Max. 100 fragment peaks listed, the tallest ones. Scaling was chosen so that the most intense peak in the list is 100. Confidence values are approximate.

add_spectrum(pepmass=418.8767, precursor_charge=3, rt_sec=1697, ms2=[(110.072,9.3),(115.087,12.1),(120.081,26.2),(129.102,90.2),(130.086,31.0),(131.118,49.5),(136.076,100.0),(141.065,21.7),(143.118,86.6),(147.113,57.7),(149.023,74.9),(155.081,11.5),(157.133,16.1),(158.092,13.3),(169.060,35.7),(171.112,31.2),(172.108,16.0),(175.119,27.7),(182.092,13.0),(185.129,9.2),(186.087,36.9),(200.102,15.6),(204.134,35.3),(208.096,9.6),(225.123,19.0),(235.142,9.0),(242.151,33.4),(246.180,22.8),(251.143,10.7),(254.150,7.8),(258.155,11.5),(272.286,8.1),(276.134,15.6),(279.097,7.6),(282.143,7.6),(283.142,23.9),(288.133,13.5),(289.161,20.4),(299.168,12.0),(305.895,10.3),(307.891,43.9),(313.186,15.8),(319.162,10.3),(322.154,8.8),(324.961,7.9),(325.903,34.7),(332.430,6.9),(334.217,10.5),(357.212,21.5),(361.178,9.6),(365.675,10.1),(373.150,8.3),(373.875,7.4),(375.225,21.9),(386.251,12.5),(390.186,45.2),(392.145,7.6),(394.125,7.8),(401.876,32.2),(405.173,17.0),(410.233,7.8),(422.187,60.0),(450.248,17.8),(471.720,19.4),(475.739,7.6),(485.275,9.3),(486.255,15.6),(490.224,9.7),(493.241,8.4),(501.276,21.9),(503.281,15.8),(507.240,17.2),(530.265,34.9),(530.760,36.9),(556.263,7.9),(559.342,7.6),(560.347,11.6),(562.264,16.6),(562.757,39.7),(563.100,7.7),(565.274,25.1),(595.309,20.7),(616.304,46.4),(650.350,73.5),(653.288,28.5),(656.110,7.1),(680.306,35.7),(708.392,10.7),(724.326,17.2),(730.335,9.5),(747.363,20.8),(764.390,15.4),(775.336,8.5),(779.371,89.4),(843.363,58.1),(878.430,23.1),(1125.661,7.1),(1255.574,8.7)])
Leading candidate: IQAVYDDKM[Oxidation]R, probability 99%
Mods: oxidation on M9
Molecular formula: C53H87N15O18S
Monoisotopic mass: 1253.6074 Da
Precursor error: +0.7 ppm
Bond coverage: 8 of 9
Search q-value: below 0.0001
Species: Bacillus atrophaeus
Neutral mass: 1253.608 Da
Order taken from the database: I1-Q2
Fragment matches: 136.076 (Y immonium), 158.092 (y1-NH3), 175.119 (y1), 225.123 (b2-NH3), 242.151 (b2), 251.143 (y4-CH4SO^2), 258.155 (y2-CH4SO), 283.142 (y4^2), 313.186 (b3), 322.154 (y2), 386.251 (y3-CH4SO), 390.186 (y6-CH4SO^2), 394.125 (int. YDD), 422.187 (y6^2), 450.248 (y3), 471.720 (y7^2), 501.276 (y4-CH4SO), 507.240 (y8^2), 562.264 (y9-H2O^2), 562.757 (y9-NH3^2), 565.274 (y4), 616.304 (y5-CH4SO), 680.306 (y5), 779.371 (y6-CH4SO), 843.363 (y6), 878.430 (y7-CH4SO)
Another precursor seems to contribute: ANFQEVK (2+), giving 147.113 (y1), 186.087 (b2), 246.180 (y2), 375.225 (y3), 503.281 (y4), 650.350 (y5), 764.390 (y6)

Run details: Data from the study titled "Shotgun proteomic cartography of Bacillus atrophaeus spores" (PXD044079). Sample from Bacillus atrophaeus ATCC 9372. The sample: strain: ATCC 9372; material: spores; extract: SDS-PAGE single band, trypsin digest. Proteolysis: trypsin. Spectra were acquired on Q Exactive HF.